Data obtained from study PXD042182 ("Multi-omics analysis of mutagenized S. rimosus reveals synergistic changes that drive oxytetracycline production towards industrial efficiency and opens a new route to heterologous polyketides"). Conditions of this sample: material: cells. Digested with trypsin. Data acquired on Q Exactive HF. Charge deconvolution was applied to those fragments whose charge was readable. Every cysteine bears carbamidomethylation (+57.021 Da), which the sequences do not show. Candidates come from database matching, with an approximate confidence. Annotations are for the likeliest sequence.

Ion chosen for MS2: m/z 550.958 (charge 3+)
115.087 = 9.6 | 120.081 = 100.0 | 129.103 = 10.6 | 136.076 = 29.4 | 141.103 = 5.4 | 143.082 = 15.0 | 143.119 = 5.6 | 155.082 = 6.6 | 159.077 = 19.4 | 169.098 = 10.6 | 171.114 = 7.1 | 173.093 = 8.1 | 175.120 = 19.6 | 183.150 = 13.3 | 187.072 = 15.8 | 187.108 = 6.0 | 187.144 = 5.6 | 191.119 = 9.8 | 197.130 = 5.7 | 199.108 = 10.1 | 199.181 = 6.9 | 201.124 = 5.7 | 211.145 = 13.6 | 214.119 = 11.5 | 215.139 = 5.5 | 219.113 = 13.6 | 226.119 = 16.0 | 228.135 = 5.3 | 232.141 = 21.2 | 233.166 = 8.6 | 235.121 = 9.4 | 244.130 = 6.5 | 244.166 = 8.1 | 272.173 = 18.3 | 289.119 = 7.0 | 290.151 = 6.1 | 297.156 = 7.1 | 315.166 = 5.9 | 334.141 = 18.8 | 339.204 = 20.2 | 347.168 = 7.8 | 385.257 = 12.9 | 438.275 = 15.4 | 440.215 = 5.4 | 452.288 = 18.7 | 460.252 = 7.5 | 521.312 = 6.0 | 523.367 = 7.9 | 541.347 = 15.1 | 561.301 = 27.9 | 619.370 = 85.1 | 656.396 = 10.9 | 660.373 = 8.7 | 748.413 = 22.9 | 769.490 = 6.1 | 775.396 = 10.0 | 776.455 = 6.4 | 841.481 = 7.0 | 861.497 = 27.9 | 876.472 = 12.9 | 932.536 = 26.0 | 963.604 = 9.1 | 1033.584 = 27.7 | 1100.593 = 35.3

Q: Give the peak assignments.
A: y1 at 175.120; y2 at 272.173; y3 at 385.257; y5 at 619.370; y6 at 748.413; y7 at 861.497; y8 at 932.536; y9 at 1033.584; b2 at 187.072; b3 at 334.141; a2 at 159.077; int AA-CO at 115.087; int AA at 143.082; int AT-H2O at 155.082; int AT at 173.093; int LP-CO at 183.150; int AF-CO at 191.119; int LP at 211.145; int AAA at 214.119; int AF at 219.113; int AAT-H2O at 226.119; int PH at 235.121; int AAT at 244.130; int AFA at 290.151; int AAAT at 315.166; imm(F) at 120.081

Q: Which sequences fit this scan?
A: DAFAAAATALEPHLPR
Reliability: very high, 99%

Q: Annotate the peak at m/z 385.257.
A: The peak at m/z 385.257 is assigned to y3, which represents the last 3 residues (LPR), charge 1+.